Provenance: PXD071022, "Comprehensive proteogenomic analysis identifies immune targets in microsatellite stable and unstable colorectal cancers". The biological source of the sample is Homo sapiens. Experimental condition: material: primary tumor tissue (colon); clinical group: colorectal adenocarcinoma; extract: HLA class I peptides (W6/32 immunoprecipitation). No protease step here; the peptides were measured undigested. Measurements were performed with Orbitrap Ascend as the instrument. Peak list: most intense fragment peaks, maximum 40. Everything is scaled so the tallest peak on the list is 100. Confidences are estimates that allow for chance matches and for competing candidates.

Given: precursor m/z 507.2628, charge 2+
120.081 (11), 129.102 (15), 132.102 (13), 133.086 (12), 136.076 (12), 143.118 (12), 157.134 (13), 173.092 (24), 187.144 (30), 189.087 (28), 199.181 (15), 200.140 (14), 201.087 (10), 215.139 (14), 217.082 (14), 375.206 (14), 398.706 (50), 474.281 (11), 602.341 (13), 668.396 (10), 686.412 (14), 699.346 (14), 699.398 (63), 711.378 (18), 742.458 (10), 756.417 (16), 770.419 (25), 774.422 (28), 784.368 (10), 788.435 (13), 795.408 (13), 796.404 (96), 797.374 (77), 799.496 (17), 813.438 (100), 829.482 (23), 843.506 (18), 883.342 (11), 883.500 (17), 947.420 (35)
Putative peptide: AEGGPGAWRL - 99%
Share of listed intensity explained: 42%
Bond coverage: 6 of 9
Protein: RecQ-mediated genome instability protein 2 (RMI2, Q96E14)
Measured neutral mass: 1012.511 Da
Identified fragments:
* 132.102 = y1
* 173.092 = a2
* 201.087 = b2
* 398.706 = y8-NH3++
* 474.281 = y3
* 602.341 = y5
* 699.398 = y6
* 756.417 = y7
* 796.404 = y8-NH3
* 813.438 = y8